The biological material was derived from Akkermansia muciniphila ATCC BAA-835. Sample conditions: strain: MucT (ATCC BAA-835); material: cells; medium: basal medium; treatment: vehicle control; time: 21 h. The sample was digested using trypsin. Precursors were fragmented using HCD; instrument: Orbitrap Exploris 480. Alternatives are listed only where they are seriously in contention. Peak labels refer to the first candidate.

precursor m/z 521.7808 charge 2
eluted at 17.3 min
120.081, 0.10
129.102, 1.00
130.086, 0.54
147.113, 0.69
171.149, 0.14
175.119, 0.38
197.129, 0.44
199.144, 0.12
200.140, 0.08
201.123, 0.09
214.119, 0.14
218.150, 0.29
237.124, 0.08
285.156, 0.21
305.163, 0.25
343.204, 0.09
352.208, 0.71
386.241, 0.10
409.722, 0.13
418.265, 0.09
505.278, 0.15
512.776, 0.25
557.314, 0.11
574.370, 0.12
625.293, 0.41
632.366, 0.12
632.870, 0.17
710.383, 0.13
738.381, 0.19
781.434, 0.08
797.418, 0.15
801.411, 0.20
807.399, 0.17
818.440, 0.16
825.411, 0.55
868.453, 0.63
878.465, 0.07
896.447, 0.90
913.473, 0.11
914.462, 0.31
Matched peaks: 147.113: y1 | 218.150: y2 | 418.265: y4 | 574.370: y5 | 352.208: y6^2 | 818.440: y7 | 409.722: y7^2 | 625.293: b5 | 738.381: b6 | 825.411: b7 | 896.447: b8 | 129.102: y1-18 | 130.086: y1-17 | 200.140: y2-18 | 201.123: y2-17 | 343.204: y6-18^2 | 801.411: y7-17 | 807.399: b7-18 | 197.129: a2 | 710.383: a6 | 797.418: a7 | 868.453: a8 | 512.776: p-18^2
Best hit: (-17.03)-QIDERISAK
ID confidence: near certain, 99%
Calculated monoisotopic mass: 1041.5455 Da | Explained intensity: 75% | Backbone bonds with an ion: 7 of 8 | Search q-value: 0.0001 | Taxon: Akkermansia muciniphila | Order taken from the database: Q1-I2